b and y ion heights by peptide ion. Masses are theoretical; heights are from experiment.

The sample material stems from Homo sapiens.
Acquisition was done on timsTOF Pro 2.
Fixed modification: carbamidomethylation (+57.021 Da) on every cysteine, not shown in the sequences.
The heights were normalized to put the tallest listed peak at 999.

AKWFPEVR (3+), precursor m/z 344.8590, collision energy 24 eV
> 274.187 -- 999 = y2
> 386.219 -- 813 = b3
> 403.230 -- 356 = y3
> 500.283 -- 914 = y4
> 647.351 -- 508 = y5
> 833.430 -- 508 = y6

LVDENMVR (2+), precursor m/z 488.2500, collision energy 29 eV
> 405.228 -- 827 = y3
> 519.271 -- 999 = y4
> 648.313 -- 983 = y5
> 702.313 -- 172 = b6
> 763.340 -- 874 = y6
> 862.409 -- 578 = y7

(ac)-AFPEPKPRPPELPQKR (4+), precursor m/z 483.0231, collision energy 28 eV
> 431.272 -- 586 = y3
> 482.782 -- 946 = y8^2+
> 528.325 -- 306 = y4
> 609.359 -- 906 = y10^2+
> 641.409 -- 133 = y5
> 721.933 -- 693 = y12^2+
> 834.981 -- 999 = y14^2+
> 964.557 -- 666 = y8

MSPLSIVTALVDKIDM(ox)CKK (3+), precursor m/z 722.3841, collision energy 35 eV
> 275.208 -- 538 = y2
> 582.274 -- 128 = y4
> 768.910 -- 461 = y13^2+
> 868.968 -- 871 = y15^2+
> 925.510 -- 371 = y16^2+
> 974.036 -- 999 = y17^2+
> 1053.507 -- 154 = y8
> 1152.575 -- 577 = y9
> 1265.659 -- 577 = y10

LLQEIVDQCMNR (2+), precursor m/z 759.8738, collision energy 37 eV
> 289.162 -- 275 = y2
> 355.234 -- 562 = b3
> 420.202 -- 699 = y3
> 484.277 -- 687 = b4
> 580.233 -- 999 = y4
> 597.361 -- 649 = b5
> 696.429 -- 275 = b6
> 708.292 -- 799 = y5
> 811.456 -- 524 = b7
> 823.319 -- 562 = y6
> 922.387 -- 612 = y7
> 1035.471 -- 125 = y8
> 1099.545 -- 524 = b9
> 1164.514 -- 437 = y9
> 1292.572 -- 137 = y10

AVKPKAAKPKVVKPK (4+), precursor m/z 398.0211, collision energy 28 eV
> 244.166 -- 445 = y2
> 349.750 -- 495 = y6^2+
> 372.261 -- 455 = y3
> 396.261 -- 633 = b4
> 397.766 -- 880 = b8^2+
> 398.276 -- 346 = y7^2+
> 471.329 -- 554 = y4
> 497.842 -- 99 = y9^2+
> 524.355 -- 999 = b5
> 570.397 -- 406 = y5
> 595.393 -- 99 = b6
> 597.408 -- 485 = y11^2+
> 645.935 -- 109 = y12^2+
> 698.492 -- 218 = y6
> 795.545 -- 307 = y7
> 923.640 -- 504 = y8
> 1065.714 -- 356 = y10
> 1193.809 -- 336 = y11

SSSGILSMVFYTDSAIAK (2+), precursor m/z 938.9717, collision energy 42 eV
> 319.125 -- 897 = b4
> 432.209 -- 387 = b5
> 489.303 -- 102 = y5
> 545.293 -- 296 = b6
> 632.325 -- 133 = b7
> 705.378 -- 224 = y7
> 868.441 -- 459 = y8
> 1009.502 -- 102 = b10
> 1015.509 -- 530 = y9
> 1114.578 -- 438 = y10
> 1172.566 -- 489 = b11
> 1245.618 -- 999 = y11
> 1332.650 -- 408 = y12
> 1388.640 -- 112 = b13
> 1445.734 -- 112 = y13

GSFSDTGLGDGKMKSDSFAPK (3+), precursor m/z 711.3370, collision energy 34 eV
> 244.166 -- 287 = y2
> 315.203 -- 397 = y3
> 379.161 -- 178 = b4
> 549.303 -- 329 = y5
> 598.311 -- 903 = y11^2+
> 655.824 -- 698 = y12^2+
> 664.330 -- 397 = y6
> 684.335 -- 657 = y13^2+
> 740.877 -- 315 = y14^2+
> 751.362 -- 137 = y7
> 769.388 -- 274 = y15^2+
> 819.911 -- 356 = y16^2+
> 877.425 -- 561 = y17^2+
> 879.457 -- 137 = y8
> 920.941 -- 999 = y18^2+
> 994.475 -- 315 = y19^2+
> 1010.498 -- 315 = y9
> 1138.593 -- 643 = y10
> 1195.614 -- 547 = y11
> 1367.662 -- 137 = y13

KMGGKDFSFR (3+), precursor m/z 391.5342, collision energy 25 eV
> 409.219 -- 529 = y3
> 457.230 -- 255 = y8^2+
> 556.288 -- 744 = y4
> 671.315 -- 999 = y5
> 913.453 -- 215 = y8

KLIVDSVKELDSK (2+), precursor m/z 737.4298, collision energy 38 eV
> 234.145 -- 705 = y2
> 349.172 -- 196 = y3
> 355.270 -- 568 = b3
> 454.339 -- 685 = b4
> 462.256 -- 999 = y4
> 569.366 -- 509 = b5
> 591.298 -- 490 = y5
> 656.398 -- 509 = b6
> 719.393 -- 294 = y6
> 755.466 -- 196 = b7
> 818.462 -- 979 = y7
> 905.494 -- 979 = y8
> 1020.521 -- 627 = y9
> 1119.589 -- 196 = y10
> 1232.673 -- 235 = y11
> 1240.715 -- 392 = b11